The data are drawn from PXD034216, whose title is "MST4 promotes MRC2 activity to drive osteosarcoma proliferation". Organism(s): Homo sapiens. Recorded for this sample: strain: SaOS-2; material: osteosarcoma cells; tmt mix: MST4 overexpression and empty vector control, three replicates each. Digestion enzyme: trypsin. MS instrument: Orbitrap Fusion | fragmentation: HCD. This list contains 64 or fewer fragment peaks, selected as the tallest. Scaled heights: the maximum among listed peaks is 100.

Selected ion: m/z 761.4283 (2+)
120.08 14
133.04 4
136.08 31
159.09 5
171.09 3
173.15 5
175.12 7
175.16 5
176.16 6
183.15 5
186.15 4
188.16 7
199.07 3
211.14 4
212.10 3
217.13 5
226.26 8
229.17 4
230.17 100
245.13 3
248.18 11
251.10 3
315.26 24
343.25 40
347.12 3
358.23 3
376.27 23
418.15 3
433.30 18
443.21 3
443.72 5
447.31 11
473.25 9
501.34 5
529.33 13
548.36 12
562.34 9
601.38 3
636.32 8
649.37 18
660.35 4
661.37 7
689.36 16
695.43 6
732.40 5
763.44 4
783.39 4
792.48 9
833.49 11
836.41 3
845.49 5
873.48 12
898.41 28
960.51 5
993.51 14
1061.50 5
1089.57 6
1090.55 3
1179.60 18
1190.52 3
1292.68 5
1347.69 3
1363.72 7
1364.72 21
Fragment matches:
| m/z | ion |
|---|---|
| 376.27 | y1 +K[+229.1629] |
| 433.30 | y2 +G |
| 562.34 | y3 +E |
| 649.37 | y4 +S |
| 833.49 | y6 +AL |
| 993.51 | y7 +C[+57.0215] |
| 1179.60 | y8 +W |
| 343.25 | b1 +[+229.1629]-L |
| 529.33 | b2 +W |
| 689.36 | b3 +C[+57.0215] |
| 873.48 | b5 +AL |
| 960.51 | b6 +S |
| 315.26 | a1 |
| 501.34 | a2 |
| 661.37 | a3 |
| 845.49 | a5 |
| 418.15 | WC[+57.0215]A internal |
| 133.04 | immonium C(cam) |
| 159.09 | immonium W |
| 230.17 | cleaved tag |
Candidates: {"[+229.1629]-LWC[+57.0215]ALSEGK[+229.1629]": "secure"}
PTMs: a TMT 6/10/11-plex tag on the N-terminus, carbamidomethylation on C3 and a TMT 6/10/11-plex tag on K9; Molecular formula: C63[13C]8H114N14[15N]2O18S; Theoretical neutral mass: 1520.8427 Da; Precursor error: -0.4 ppm; Matched intensity: 54%; Cleavages seen: 7 of 8; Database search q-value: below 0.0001; Protein match: DENN domain-containing protein 3 (DENND3, A2RUS2); Position in protein: 917-925; Protein's organism: Homo sapiens